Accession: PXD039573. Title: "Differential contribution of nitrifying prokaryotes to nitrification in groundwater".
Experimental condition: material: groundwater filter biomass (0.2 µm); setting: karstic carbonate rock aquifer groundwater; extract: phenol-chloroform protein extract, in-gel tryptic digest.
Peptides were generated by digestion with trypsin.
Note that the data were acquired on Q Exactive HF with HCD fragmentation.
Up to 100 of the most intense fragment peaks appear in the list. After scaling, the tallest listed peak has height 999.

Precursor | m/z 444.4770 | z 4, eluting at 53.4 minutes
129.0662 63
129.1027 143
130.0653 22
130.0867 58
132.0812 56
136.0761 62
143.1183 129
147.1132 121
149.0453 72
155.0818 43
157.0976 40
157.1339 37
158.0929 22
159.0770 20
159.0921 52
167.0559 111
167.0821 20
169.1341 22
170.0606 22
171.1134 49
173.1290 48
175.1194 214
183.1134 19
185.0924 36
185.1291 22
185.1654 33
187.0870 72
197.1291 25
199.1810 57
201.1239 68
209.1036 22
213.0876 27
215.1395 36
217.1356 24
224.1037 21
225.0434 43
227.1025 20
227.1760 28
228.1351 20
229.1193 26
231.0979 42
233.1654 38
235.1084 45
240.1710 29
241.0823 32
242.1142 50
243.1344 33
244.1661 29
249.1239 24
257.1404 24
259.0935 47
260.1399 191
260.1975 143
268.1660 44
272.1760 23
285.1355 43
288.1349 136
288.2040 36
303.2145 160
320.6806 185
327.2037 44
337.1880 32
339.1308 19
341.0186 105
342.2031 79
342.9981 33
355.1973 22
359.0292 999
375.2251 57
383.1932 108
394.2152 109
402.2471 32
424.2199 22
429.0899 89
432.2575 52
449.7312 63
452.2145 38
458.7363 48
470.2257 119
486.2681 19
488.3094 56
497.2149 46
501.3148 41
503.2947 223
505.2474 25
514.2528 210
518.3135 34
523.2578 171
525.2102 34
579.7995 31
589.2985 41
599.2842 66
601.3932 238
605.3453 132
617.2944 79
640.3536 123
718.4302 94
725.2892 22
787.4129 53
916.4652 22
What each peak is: 157.0976 = a2, 158.0929 = y1-NH3, 167.0821 = b2-H2O, 175.1194 = y1, 185.0924 = b2, 224.1037 = b3-H2O, 242.1142 = b3, 268.1660 = internal PGI, 303.2145 = y2, 320.6806 = y5²⁺, 327.2037 = a4, 337.1880 = b4-H2O, 355.1973 = b4, 383.1932 = internal PGID, 394.2152 = y6²⁺, 432.2575 = y3, 449.7312 = y7-H2O²⁺, 452.2145 = b5-H2O, 458.7363 = y7²⁺, 470.2257 = b5, 486.2681 = y4-NH3, 503.2947 = y4, 514.2528 = y8-H2O²⁺, 523.2578 = y8²⁺, 579.7995 = y9²⁺, 589.2985 = a6, 599.2842 = b6-H2O, 617.2944 = b6, 640.3536 = y5, 916.4652 = y7
Proposed peptide: SPGIDFIEEFHAEKR (prob. 0.99)
PTMs: none; Chemical formula: C80H119N21O25; Monoisotopic mass: 1773.8686 Da; Precursor error: +5.8 ppm; Bond coverage: 13 of 14; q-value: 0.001; Neutral mass: 1773.879 Da